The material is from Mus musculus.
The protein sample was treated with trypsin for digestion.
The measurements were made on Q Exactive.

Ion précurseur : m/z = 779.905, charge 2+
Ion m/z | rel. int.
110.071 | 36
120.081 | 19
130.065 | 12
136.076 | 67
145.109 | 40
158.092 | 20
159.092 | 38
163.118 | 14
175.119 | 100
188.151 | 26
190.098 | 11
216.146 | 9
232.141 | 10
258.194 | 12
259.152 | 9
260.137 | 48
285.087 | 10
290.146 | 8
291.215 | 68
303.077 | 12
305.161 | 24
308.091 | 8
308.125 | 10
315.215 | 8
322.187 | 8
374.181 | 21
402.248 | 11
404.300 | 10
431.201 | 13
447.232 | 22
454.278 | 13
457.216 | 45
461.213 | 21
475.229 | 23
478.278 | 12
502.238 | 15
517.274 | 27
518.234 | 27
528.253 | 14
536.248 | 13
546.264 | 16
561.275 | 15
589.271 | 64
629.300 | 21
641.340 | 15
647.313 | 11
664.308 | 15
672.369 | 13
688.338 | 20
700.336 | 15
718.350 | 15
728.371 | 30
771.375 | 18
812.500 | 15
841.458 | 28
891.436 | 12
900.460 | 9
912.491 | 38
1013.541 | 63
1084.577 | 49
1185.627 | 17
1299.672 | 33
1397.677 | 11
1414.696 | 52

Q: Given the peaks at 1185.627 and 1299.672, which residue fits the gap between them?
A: Difference 114.045, in line with asparagine (N) (residue mass 114.043).

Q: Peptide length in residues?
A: Length: 13 residues.

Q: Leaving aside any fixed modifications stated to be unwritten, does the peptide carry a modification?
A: Yes; an iTRAQ 4-plex tag on the N-terminus.

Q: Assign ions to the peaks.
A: 175.119 -> y1 +R, 322.187 -> y2 +F, 478.278 -> y4 +GV, 641.340 -> y5 +Y, 728.371 -> y6 +S, 841.458 -> y7 +L, 912.491 -> y8 +A, 1013.541 -> y9 +T, 1084.577 -> y10 +A, 1185.627 -> y11 +T, 1299.672 -> y12 +N, 260.137 -> b1 +[+144.1021]-D, 374.181 -> b2 +N, 475.229 -> b3 +T, 546.264 -> b4 +A, 647.313 -> b5 +T, 718.350 -> b6 +A, 158.092 -> y1-NH3, 305.161 -> y2-NH3, 457.216 -> b3-H2O, 528.253 -> b4-H2O, 629.300 -> b5-H2O, 700.336 -> b6-H2O, 900.460 -> b8-H2O, 232.141 -> a1, 447.232 -> a3, 308.125 -> int SYG, 120.081 -> imm(F), 136.076 -> imm(Y), 145.109 -> whole tag

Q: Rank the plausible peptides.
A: [+144.1021]-DNTATALSYGVFR (confidence 99%)